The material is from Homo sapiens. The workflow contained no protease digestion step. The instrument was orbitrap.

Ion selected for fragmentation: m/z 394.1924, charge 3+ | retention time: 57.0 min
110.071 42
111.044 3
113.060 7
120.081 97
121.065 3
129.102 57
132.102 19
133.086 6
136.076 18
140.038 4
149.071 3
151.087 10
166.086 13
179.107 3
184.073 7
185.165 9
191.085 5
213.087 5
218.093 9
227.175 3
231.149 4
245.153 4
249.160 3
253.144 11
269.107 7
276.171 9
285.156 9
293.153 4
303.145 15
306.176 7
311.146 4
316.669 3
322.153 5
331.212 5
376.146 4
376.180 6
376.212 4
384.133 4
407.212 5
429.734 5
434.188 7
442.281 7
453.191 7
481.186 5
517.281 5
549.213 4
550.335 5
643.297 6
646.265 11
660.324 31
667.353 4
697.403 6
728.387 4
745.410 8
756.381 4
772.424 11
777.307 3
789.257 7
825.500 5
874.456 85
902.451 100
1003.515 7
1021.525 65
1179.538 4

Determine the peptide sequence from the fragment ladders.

The precursor sits at m/z 394.1924 with charge 3+, so the neutral mass is 1179.555 Da.

y ions, from the C-terminus, starting at water plus a proton (19.018):
y1 166.086: +147.068 = F
y2 303.145: +137.059 = H
y3 434.188: +131.043 = M
y4 549.213: +115.025 = D
y5 646.265: +97.052 = P
y6 777.307: +131.042 = M
From the last y ion to the whole peptide (MH+): 403.26 = a stretch of undetermined residues

That gives [403.26]MPDMHF; these steps do not settle the rest.

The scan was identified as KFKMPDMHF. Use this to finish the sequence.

The gap of 403.26 is KFK, calculated 403.258.
Its calculated mass is 1179.557 Da, and the precursor gives 1179.555.

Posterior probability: 99%
Fragment annotation:
imm H: 110.071
imm F: 120.081
y1: 166.086
b2: 276.171
y2: 303.145
int. DMH: 384.133
int. FKM: 407.212
y3: 434.188
int. PDMH: 481.186
y4: 549.213
y5: 646.265
y6: 777.307